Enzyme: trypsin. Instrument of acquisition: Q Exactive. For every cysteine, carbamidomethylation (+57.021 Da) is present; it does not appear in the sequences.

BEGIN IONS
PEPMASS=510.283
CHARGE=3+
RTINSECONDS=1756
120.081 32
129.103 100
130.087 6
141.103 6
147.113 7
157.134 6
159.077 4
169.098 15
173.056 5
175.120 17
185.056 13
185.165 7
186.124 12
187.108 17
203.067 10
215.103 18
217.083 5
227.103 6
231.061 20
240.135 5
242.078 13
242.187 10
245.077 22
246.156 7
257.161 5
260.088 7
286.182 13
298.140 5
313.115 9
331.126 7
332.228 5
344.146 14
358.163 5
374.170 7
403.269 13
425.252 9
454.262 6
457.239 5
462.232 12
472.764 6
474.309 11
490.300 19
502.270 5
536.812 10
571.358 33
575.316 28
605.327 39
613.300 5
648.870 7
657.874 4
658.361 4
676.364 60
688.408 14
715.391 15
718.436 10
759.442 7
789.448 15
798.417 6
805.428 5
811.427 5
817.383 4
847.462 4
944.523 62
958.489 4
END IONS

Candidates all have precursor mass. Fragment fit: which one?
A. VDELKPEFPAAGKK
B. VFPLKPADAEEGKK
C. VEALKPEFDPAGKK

VDELKPEFPAAGKK, option A. Matched b and y ion counts: 16 for A, 3 for B and 4 for C.

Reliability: secure
Identified fragments:
mz,ion
147.11,y1
332.23,y3
403.27,y4
474.31,y5
571.36,y6
286.18,y6++
847.46,y8
944.52,y9
472.76,y9++
536.81,y10++
657.87,y12++
715.39,y13++
215.10,b2
344.15,b3
811.43,b7
958.49,b8
129.10,y1-H2O
130.09,y1-NH3
648.87,y12-H2O++
187.11,a2
240.14,internal PAA
257.16,internal AGK
358.16,internal DEL
374.17,internal PEF
425.25,internal PAAGK
502.27,internal KPEF
613.30,internal PEFPAA
120.08,Imm-F
Probably mixed in: DGSAILSEAR/2 at m/z 509.76, with b2 173.06, y1 175.12, y2 246.16, b3 260.09, b4 331.13, y4 462.23, y5 575.32, y7 759.44